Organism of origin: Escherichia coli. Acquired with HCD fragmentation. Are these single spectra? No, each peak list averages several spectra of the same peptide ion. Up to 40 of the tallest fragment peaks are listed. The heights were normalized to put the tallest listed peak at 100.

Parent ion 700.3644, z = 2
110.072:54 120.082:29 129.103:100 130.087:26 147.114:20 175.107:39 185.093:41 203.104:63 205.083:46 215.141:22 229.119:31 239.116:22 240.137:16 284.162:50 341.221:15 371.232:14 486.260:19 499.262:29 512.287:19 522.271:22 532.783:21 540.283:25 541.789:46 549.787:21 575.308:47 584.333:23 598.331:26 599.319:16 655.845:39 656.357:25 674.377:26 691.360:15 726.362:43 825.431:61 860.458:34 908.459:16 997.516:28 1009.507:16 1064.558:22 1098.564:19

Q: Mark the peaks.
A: y2 = 205.083, y5 = 575.308, y6 = 674.377, y7 = 860.458, y8 = 997.516, y8++ = 499.262, y9 = 1098.564, y9++ = 549.787, y10++ = 599.319, b2 = 203.104, b5 = 540.283, b6 = 726.362, b7 = 825.431, b9++ = 541.789, b10++ = 598.331, b11++ = 655.845, b2-H2O = 185.093, b3-H2O = 284.162, b5-H2O = 522.271, b9-H2O = 1064.558, b9-H2O++ = 532.783, a2 = 175.107, a5 = 512.287, prec-H2O++ = 691.360, int. LD = 229.119, int. TH = 239.116, int. KEL = 371.232, int. KELD = 486.260, immonium H = 110.072, b11++ M+1 = 656.357

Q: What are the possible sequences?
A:
  TTVTHWVKELDA 0.99

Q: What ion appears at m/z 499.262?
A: What appears at m/z 499.262 is y8++, namely the last 8 residues (HWVKELDA), charge 2+.